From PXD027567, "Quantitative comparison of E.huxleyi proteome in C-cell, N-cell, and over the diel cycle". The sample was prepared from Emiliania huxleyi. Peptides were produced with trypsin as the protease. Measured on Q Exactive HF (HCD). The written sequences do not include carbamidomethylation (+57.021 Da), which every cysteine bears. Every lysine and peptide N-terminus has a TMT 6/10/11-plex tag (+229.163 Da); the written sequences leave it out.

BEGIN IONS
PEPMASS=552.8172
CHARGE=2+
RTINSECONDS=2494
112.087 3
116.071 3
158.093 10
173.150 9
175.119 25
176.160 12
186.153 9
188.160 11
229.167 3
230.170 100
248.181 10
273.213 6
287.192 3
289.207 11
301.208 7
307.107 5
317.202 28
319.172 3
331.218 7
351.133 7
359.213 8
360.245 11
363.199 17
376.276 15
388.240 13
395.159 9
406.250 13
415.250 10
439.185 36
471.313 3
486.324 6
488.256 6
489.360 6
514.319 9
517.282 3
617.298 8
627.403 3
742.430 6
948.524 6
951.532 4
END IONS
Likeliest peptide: ANVLDTSR, probability 99%
Molecular formula: C43[13C]4H82N13[15N]O16 | Monoisotopic mass: 1103.6138 Da | Mass error: +5.5 ppm | Intensity explained: 44% | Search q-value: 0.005 | Stretches of unproven order: T6-S7
Ion assignments: y1 +R at 175.119; y3 +TS at 363.199; b1 +A at 301.208; b2 +N at 415.250; b3 +V at 514.319; b4 +L at 627.403; b5 +D at 742.430; y1-NH3 at 158.093; a1 at 273.213; a3 at 486.324; imm. R-NH3 at 112.087; intact tag at 230.170